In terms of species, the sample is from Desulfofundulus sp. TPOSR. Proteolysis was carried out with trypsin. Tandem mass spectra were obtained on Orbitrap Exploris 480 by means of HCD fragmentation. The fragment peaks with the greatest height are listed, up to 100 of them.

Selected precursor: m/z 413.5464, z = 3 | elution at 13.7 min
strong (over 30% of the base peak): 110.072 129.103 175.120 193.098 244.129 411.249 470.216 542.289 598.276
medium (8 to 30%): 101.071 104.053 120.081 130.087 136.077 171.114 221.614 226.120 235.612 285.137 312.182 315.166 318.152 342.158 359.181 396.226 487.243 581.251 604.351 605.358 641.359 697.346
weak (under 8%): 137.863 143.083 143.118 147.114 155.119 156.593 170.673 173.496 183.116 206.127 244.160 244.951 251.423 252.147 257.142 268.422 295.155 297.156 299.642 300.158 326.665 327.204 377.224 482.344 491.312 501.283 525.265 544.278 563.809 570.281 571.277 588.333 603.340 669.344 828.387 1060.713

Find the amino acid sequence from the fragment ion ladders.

The neutral mass of the precursor (m/z 413.5464, 3+) is 1237.617 Da.

y fragments, read from the C-terminus, starting with one water and one proton (19.018):
y1 175.120: +156.102 = R
y2 312.182: +137.062 = H
y3 411.249: +99.067 = V
y4 542.289: +131.040 = M
y5 641.359: +99.070 = V
Beyond the last y ion, up to the whole peptide (MH+): 597.27 = a gap, not read here

b series read N-terminus first; origin at a proton (1.007):
b2 285.137: +284.130 = possibly F + H (order not shown)
b3 342.158: +57.021 = G
b4 470.216: +128.058 = Q
b5 598.276: +128.060 = Q
b6 697.346: +99.070 = V
b7 828.387: +131.041 = M
Subtracting water and the last b ion from MH+: 392.23 = a gap, not read here

These steps get as far as [284.130]GQQVMVHR, leaving the gaps open.

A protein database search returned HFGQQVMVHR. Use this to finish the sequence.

284.130: HF, 284.127 by calculation
Whole peptide: calculated 1237.614 Da, measured 1237.617.

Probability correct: 99%
Fragment ions: [(542.289, "y4"), (411.249, "y3"), (470.216, "b4"), (598.276, "b5"), (175.120, "y1"), (110.072, "Imm-H"), (312.182, "y2"), (641.359, "y5"), (101.071, "Imm-Q"), (104.053, "Imm-M"), (285.137, "b2"), (697.346, "b6"), (342.158, "b3"), (235.612, "b4^2+"), (581.251, "b5-NH3"), (120.081, "Imm-F"), (257.142, "a2"), (295.155, "y2-NH3"), (570.281, "a5"), (525.265, "y4-NH3"), (299.642, "b5^2+"), (206.127, "y3^2+"), (828.387, "b7"), (156.593, "y2^2+")]